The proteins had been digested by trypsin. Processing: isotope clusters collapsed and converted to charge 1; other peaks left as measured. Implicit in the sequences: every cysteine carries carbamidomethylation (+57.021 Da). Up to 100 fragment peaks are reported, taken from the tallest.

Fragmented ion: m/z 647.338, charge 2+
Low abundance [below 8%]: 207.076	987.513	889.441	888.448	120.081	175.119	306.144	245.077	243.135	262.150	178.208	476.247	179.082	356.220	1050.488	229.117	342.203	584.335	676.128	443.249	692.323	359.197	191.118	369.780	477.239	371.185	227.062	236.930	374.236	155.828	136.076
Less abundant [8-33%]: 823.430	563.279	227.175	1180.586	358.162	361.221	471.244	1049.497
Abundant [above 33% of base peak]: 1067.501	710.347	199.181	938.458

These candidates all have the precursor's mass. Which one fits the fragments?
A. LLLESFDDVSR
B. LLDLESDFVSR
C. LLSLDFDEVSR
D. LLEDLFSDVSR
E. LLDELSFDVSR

It's D: LLEDLFSDVSR.

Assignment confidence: 0.99
Annotated peaks:
- imm F, 120.08
- y1, 175.12
- a2, 199.18
- b2, 227.18
- int(DL), 229.12
- int(LE), 243.14
- int(ED), 245.08
- y2, 262.15
- b3, 356.22
- int(LED), 358.16
- y3, 361.22
- a4, 443.25
- b4, 471.24
- y4, 476.25
- y5, 563.28
- b5, 584.34
- y6, 710.35
- y7, 823.43
- y8, 938.46
- y9-H2O, 1049.50
- y9, 1067.50
- y10, 1180.59